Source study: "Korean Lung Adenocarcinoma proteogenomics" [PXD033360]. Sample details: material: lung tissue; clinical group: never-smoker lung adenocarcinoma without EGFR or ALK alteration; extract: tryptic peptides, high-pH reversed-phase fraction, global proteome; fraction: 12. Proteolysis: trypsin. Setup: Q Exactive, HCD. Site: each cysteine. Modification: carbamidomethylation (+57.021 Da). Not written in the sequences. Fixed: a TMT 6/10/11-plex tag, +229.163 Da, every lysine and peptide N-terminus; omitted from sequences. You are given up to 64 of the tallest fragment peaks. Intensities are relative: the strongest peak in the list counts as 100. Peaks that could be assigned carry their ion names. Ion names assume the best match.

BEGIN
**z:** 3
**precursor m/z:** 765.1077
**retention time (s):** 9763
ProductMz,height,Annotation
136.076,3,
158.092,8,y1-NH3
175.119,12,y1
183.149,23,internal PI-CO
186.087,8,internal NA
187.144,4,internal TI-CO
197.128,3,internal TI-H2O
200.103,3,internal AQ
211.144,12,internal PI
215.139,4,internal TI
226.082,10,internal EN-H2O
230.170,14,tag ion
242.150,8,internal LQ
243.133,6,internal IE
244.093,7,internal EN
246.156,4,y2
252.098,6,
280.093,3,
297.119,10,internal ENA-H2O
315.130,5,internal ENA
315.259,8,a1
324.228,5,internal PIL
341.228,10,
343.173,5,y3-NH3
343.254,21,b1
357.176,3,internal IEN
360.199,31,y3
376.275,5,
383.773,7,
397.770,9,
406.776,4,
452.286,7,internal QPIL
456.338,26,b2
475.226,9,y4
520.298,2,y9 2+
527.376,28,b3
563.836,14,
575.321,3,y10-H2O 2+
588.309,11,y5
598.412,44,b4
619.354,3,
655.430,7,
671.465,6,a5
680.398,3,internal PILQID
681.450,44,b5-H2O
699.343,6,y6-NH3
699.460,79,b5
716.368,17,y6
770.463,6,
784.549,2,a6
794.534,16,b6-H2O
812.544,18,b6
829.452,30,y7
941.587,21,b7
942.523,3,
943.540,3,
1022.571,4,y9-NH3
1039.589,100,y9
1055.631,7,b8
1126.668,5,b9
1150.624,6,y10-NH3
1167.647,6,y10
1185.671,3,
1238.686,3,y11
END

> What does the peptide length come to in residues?
Length: 19 residues.

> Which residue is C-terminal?
The residue is arginine (R).

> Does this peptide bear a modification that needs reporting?
No, none to report.

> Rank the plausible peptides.
IIAATIENAQPILQIDNAR
Confidence in the match: secure
Other contenders: none found

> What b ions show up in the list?
b1, b2, b3, b4, b5, b6, b7, b8 and b9.

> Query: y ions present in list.
y1, y2, y3, y4, y5, y6, y7, y9, y10 and y11.